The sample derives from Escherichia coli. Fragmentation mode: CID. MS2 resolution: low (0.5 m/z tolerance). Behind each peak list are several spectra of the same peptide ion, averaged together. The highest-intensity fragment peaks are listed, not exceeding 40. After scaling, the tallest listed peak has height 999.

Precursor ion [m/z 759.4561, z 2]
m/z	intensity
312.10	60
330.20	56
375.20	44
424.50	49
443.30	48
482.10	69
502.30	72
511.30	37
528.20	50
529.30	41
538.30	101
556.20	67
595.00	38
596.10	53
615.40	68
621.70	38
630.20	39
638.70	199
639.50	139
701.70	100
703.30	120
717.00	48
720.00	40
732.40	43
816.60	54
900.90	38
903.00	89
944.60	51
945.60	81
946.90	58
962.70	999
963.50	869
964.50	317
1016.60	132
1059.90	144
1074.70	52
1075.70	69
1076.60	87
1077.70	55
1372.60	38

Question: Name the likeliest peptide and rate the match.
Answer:
1. LESLLPLHLGQVAK - 99%

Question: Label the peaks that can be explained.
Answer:
y5: 502.30
y6: 615.40
y9: 962.70
y10: 1075.70
y11^2+: 595.00
y12^2+: 638.70
y13^2+: 703.30
b3: 330.20
b4: 443.30
b5: 556.20
b9: 1016.60
y9-H2O: 944.60
y9-NH3: 945.60
b3-H2O: 312.10
b5-H2O: 538.30